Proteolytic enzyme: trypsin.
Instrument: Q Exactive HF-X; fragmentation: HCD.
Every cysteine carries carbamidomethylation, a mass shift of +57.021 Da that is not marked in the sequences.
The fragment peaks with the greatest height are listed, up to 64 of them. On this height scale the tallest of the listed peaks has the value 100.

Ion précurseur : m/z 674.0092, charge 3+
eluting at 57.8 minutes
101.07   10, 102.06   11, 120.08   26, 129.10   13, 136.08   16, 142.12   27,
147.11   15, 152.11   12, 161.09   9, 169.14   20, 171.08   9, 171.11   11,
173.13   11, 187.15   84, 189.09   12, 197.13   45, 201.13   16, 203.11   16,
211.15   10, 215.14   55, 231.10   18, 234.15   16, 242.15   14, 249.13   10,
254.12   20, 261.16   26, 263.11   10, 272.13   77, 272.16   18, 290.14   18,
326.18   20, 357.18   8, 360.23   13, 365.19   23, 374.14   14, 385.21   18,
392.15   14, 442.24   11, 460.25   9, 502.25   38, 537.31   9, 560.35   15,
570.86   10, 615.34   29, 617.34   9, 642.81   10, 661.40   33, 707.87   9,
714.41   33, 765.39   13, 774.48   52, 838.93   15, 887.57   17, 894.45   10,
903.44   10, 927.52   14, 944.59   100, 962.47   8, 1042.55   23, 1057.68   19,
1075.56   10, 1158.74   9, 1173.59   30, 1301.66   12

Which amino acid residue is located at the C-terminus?
Lysine (K).

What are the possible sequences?
LTEFDLQMDNVVLHMSK (99%)

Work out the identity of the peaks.
147.11 y1 +K
234.15 y2 +S
365.19 y3 +M
502.25 y4 +H
615.34 y5 +L
714.41 y6 +V
927.52 y8 +NV
1042.55 y9 +D
1173.59 y10 +M
1301.66 y11 +Q
707.87 y12(2+) +L
903.44 y15(2+) +EFD
215.14 b2 +LT
129.10 y1-H2O
642.81 y11-NH3(2+)
197.13 b2-H2O
326.18 b3-H2O
187.15 a2
357.18 int DLQ
374.14 int EFD-H2O
392.15 int EFD
101.07 imm Q
102.06 imm E
120.08 imm F
Further peaks fit a co-eluting peptide: STTIGIITSLVNK, charge 2, m/z 673.91; its peaks: b2 189.09, y2 261.16, b3 290.14, y3 360.23, b5 460.25, y5 560.35, y6 661.40, y7 774.48, y8 887.57, y9 944.59, y10 1057.68